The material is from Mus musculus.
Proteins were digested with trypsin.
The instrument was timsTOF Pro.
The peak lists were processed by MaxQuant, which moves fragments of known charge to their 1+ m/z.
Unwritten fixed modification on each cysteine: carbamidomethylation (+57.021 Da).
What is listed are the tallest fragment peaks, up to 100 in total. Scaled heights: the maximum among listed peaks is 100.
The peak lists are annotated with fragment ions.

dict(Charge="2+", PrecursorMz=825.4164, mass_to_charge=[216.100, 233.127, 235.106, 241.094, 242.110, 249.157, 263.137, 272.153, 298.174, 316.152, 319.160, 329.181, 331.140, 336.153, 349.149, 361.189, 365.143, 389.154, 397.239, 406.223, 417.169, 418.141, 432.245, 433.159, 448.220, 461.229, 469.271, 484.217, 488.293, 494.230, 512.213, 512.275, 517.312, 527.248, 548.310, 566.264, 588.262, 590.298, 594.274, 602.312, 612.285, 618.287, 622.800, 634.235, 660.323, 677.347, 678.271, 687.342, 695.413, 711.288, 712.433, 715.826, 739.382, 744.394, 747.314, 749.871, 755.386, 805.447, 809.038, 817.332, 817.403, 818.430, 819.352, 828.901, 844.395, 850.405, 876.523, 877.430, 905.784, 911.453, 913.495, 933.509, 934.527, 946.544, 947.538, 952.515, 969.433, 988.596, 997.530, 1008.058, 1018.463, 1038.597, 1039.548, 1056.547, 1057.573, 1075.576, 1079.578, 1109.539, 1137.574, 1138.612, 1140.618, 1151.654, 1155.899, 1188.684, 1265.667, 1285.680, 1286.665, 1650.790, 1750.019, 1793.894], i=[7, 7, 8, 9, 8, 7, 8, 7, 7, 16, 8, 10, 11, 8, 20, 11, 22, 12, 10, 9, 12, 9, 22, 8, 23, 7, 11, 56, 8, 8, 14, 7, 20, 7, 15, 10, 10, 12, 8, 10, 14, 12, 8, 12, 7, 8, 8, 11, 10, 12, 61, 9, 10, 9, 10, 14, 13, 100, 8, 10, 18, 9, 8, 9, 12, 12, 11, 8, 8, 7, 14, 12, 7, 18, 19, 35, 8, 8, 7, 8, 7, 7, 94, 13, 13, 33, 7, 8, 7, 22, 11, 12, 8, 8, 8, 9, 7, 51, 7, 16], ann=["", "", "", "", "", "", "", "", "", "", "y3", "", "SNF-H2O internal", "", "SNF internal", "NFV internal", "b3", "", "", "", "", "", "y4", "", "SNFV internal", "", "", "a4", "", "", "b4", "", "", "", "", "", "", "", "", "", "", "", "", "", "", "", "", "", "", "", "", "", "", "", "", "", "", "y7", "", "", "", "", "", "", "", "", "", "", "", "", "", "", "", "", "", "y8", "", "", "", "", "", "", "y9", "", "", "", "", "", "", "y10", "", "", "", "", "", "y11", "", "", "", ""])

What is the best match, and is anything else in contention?
* YSNFVSFPLYLN[Deamidated]GK (confidence 95%)

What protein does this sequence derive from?
Heat shock protein 75 kDa, mitochondrial (Trap1, Q9CQN1), residues 279 to 292.

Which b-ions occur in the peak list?
b3 and b4.

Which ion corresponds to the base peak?
Peak at m/z 805.447, assigned y7: the last 7 residues (PLYLNGK), charge 1+.

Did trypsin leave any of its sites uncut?
None were missed.